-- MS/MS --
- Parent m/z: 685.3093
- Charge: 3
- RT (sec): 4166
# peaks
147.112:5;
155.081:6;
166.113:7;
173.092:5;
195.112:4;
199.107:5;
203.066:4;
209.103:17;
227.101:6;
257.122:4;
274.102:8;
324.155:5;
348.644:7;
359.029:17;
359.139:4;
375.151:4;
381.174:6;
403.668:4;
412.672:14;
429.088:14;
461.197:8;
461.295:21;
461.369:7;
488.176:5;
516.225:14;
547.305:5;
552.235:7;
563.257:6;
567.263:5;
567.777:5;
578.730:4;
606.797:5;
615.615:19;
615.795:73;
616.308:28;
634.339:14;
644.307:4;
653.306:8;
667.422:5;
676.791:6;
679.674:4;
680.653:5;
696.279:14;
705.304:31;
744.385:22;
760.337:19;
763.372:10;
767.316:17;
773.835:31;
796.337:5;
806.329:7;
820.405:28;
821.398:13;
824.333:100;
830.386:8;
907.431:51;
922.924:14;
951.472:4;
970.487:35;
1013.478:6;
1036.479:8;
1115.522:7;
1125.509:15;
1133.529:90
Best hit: AHPNM(+15.99)EAGPPESGESTDALK - 0.99
Modified residues: oxidation on M5 | Formula: C84H132N24O34S | Precursor mass error: +0.1 ppm | Protein's organism: Homo sapiens | Measured neutral mass: 2052.906 Da | Order taken from the database: A1-H2, P3-E6, T16-L19
Ions assigned: 147.112 [y1], 155.081 [internal GP], 195.112 [internal PP], 199.107 [internal PE-CO], 209.103 [b2], 227.101 [internal PE], 274.102 [internal ESG], 324.155 [internal PPE], 348.644 [b6²⁺], 359.139 [internal PNM(+15.99)], 375.151 [b7-H2O²⁺], 381.174 [internal GPPE], 403.668 [b8-H2O²⁺], 412.672 [b8²⁺], 461.197 [b9²⁺], 488.176 [internal PNM(+15.99)E], 547.305 [y5], 567.263 [y11²⁺], 606.797 [y12-H2O²⁺], 615.795 [y12²⁺], 634.339 [y6], 644.307 [y13²⁺], 696.279 [b6], 760.337 [b8-CH4SO], 763.372 [y7], 767.316 [b7], 796.337 [a8], 806.329 [b8-H2O], 820.405 [y8], 824.333 [b8], 907.431 [y9], 1036.479 [y10], 1115.522 [y11-H2O], 1133.529 [y11]

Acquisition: Taxonomy: Homo sapiens. The study develops improved snoRNA-based (47snoMEN) vectors for gene knock-down and protein replacement in human cells. SILAC proteomics compared the steady-state proteome of a stable U2OS GFP-SMN1 protein replacement line made with the 47snoMEN vector against the parental U2OS line, in three independent experiments with peptide fractionation. SILAC arginine labelling, urea lysis, 1:1 mixing, Lys-C and trypsin digestion, HILIC peptide fractionation, nano reversed-phase C18 50 cm column LC-MS/MS on a Q Exactive, Top10 data-dependent acquisition. Experimental condition: strain: U2OS; material: whole cell lysate; method: SILAC (light vs heavy arginine), Q Exactive Top10 DDA. Digestion was done with trypsin. How were the ions fragmented? By HCD.